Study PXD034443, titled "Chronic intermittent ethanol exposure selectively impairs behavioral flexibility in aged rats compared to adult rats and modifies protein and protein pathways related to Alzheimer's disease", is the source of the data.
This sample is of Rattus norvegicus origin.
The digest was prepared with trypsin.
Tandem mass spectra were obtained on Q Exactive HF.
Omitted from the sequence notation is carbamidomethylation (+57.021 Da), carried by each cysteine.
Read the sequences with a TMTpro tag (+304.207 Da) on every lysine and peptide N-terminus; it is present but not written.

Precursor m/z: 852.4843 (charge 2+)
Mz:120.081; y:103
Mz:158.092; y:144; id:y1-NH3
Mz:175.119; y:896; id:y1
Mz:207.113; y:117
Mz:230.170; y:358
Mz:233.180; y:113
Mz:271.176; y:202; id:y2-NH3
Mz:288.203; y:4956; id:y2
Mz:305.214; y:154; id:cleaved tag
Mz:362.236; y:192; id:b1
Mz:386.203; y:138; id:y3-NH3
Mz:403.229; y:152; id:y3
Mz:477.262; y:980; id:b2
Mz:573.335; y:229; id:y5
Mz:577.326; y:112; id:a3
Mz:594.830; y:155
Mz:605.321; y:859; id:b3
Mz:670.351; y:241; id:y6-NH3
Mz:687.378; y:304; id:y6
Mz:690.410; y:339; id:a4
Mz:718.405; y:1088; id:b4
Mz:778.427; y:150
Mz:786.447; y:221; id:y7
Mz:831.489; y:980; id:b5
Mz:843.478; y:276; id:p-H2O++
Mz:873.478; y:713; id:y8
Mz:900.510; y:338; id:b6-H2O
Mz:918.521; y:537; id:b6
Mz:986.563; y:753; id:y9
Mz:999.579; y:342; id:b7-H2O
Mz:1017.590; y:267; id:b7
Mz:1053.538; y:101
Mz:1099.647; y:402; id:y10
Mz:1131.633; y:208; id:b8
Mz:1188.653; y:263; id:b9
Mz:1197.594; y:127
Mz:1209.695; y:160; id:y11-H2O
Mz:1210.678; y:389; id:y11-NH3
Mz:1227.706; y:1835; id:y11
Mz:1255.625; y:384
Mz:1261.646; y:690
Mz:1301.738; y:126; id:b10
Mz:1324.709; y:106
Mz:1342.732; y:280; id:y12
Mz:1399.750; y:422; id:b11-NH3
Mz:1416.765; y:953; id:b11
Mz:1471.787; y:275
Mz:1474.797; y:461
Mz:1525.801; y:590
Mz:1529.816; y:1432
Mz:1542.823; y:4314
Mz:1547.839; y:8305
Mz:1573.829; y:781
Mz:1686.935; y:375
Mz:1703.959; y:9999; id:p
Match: GDQILSVNGIDLR (0.99)
Elemental formula: C67[13C]7H127N19[15N]2O24 | Theoretical neutral mass: 1702.9538 Da | Explained intensity: 62% | Protein: Disks large homolog 2 (Dlg2, Q63622) | Residues: 464-476 | Species: Rattus norvegicus | Precursor neutral mass: 1702.954 Da